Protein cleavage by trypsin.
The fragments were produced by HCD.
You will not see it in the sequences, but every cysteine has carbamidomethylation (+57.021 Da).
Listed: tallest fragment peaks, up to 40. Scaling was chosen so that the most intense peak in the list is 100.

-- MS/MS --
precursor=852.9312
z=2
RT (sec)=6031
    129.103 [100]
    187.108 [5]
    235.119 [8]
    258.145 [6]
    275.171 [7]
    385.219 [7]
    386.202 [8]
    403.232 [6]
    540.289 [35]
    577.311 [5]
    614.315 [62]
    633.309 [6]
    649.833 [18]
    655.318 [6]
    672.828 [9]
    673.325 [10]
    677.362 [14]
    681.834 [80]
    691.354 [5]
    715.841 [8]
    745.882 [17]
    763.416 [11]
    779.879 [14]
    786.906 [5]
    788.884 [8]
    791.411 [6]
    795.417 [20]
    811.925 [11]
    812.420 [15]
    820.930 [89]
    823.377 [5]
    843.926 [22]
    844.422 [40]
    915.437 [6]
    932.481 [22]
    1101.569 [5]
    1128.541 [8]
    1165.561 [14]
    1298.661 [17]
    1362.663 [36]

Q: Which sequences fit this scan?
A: {"DVKPHNVM[Oxidation]IDHQQK": "99%"}

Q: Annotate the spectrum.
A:
  275.171 y2 +QK
  403.232 y3 +Q
  540.289 y4 +H
  655.318 y5 +D
  915.437 y7 +M[Oxidation]I
  1128.541 y9 +NV
  633.309 y10^2 +H
  1362.663 y11 +P
  681.834 y11^2
  745.882 y12^2 +K
  795.417 y13^2 +V
  577.311 b5
  691.354 b6 +N
  1165.561 b10
  715.841 b12^2 +HQ
  779.879 b13^2 +Q
  129.103 y1-18
  258.145 y2-17
  385.219 y3-18
  386.202 y3-17
  1298.661 y11-64
  649.833 y11-64^2
  672.828 y11-18^2
  673.325 y11-17^2
  763.416 y13-64^2
  786.906 y13-17^2
  1101.569 b10-64
  187.108 a2
  820.930 precursor-64^2
  843.926 precursor-18^2
  844.422 precursor-17^2
  235.119 PH internal

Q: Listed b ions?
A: b5, b6, b10, b12 and b13.

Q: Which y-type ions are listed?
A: y2, y3, y4, y5, y7, y9, y10, y11, y12 and y13.

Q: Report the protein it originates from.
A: Casein kinase II subunit alpha' (CSNK2A2, P19784), residues 157 to 170.